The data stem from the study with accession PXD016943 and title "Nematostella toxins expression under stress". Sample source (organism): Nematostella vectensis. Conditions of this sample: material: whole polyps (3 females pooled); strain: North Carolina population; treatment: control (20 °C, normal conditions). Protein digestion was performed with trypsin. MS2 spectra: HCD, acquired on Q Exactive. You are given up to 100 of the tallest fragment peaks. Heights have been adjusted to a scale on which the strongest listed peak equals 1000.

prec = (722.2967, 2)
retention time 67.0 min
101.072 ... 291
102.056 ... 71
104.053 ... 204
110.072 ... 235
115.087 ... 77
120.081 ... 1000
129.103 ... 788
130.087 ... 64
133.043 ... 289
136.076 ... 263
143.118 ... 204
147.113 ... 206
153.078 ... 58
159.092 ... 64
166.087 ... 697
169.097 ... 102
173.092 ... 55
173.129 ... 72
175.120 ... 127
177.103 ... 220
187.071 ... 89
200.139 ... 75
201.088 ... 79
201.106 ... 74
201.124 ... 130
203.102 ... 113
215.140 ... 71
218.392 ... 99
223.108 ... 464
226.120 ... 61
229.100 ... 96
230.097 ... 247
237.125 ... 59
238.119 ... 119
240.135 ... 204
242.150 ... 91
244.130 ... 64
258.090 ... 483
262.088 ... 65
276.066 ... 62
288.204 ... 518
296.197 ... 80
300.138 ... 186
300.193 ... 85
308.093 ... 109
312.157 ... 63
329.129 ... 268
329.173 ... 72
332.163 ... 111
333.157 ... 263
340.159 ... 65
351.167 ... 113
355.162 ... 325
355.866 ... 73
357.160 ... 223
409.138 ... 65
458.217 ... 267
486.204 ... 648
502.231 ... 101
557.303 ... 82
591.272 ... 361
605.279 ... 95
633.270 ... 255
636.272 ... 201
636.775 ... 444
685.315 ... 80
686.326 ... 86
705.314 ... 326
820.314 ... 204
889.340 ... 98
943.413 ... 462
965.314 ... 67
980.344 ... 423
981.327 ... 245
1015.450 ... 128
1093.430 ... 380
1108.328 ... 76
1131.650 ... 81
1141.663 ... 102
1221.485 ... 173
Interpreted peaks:
166.087,y1 +F
223.108,y2 +G
351.167,y3 +Q
820.314,b7
980.344,b8 +C(cam)
1093.430,b9 +I
1221.485,b10 +Q
333.157,y3-H2O
240.135,b2-H2O
312.157,b3-NH3
101.072,imm(Q)
102.056,imm(E)
120.081,imm(F)
133.043,imm(C(cam))
Top candidate: KEAESC(cam)DC(cam)IQGF
Posterior probability: 45%
Alternative assignments: KEAESC(cam)DC(cam)LQGF - 45%
Leucine and isoleucine cannot be told apart here.
Observed mass: 1442.579 Da